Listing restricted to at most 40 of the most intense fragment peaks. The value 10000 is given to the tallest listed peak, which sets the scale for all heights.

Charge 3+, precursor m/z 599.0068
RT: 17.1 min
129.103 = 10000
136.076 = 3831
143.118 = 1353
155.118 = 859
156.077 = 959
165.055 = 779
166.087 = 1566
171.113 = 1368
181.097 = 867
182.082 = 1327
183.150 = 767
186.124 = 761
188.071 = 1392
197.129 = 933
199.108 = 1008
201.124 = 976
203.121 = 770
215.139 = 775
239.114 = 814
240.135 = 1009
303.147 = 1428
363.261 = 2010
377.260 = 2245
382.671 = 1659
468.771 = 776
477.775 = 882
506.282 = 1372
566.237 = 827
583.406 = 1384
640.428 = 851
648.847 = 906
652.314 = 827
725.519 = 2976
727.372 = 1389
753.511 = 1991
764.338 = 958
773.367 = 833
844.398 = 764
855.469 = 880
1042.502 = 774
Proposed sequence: RLKGKGLPTAAGGHGDLF - 0.90
Modified residues: none
Molecular formula: C80H131N25O22
Calculated monoisotopic mass: 1793.9901 Da
Error: +4.7 ppm
Cleavages seen: 6 of 17
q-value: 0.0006
From protein: Chaperone protein DnaJ (dnaJ, A0A0K2GHP4)
Residues whose order the peaks leave open: R1-K5, P8-T9, A11-L17
Labelled peaks: y1 at 166.087 | b7^2+ at 377.260 | b5 at 583.406 | b6 at 640.428 | a7 at 725.519 | b7 at 753.511 | y8 at 773.367 | y9 at 844.398 | y11 at 1042.502

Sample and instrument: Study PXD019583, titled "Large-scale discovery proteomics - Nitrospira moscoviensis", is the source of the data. The sample analysed here came from Nitrospira moscoviensis. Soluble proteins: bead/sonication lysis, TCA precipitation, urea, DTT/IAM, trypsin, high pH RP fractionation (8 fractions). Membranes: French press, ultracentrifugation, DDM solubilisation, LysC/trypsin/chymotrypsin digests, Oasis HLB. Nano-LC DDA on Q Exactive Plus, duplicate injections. Recorded for this sample: strain: M-1; genome: NZ_CP011801.1; material: cells; medium: NOB mineral salts medium with nitrite; setting: membrane bioreactor, steady state; extract: membrane protein fraction (DDM solubilised). Enzyme used for proteolysis: chymotrypsin.